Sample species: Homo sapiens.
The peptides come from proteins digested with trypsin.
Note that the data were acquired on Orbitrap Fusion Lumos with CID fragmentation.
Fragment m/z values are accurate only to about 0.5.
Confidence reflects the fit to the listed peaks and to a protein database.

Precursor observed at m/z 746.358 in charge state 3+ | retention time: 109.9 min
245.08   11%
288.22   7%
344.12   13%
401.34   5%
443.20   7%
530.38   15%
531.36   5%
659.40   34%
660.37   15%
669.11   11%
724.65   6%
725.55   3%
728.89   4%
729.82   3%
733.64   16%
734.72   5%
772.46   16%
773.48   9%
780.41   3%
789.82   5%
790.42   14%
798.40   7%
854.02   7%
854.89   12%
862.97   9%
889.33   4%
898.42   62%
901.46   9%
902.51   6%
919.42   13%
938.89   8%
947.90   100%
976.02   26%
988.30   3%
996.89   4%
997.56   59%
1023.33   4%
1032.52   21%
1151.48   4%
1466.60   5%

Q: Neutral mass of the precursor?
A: It is 2236.052 Da, since (m/z − 1.00728) × 3 gives that value.

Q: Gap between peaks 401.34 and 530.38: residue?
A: It works out to 129.04, which fits glutamate (E) (residue mass 129.04).

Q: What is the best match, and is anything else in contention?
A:
* DEVVAEHPDASGEEIEELLR	99%

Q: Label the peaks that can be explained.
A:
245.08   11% b_2+
288.22   7% y_2+
344.12   13% b_3+
401.34   5% y_3+
443.20   7% b_4+
530.38   15% y_4+
531.36   5% y_4+ isotope
659.40   34% y_5+
660.37   15% y_5+ isotope
669.11   11% b_13++
724.65   6% none
725.55   3% none
728.89   4% none
729.82   3% none
733.64   16% b_14++
734.72   5% none
772.46   16% y_6+
773.48   9% y_6+ isotope
780.41   3% b_7+
789.82   5% b_15++
790.42   14% none
798.40   7% none
854.02   7% none
854.89   12% none
862.97   9% none
889.33   4% none
898.42   62% y_16++
901.46   9% y_7+
902.51   6% y_7+ isotope
919.42   13% none
938.89   8% none
947.90   100% y_17++
976.02   26% none
988.30   3% none
996.89   4% y_18++
997.56   59% none
1023.33   4% none
1032.52   21% none
1151.48   4% none
1466.60   5% none

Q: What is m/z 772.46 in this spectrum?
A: The peak at m/z 772.46 is y_6+: the last 6 residues (IEELLR), charge 1+.

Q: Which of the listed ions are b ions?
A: b2, b3, b4, b7, b13, b14 and b15.

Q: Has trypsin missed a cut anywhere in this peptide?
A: Missed cleavages: none.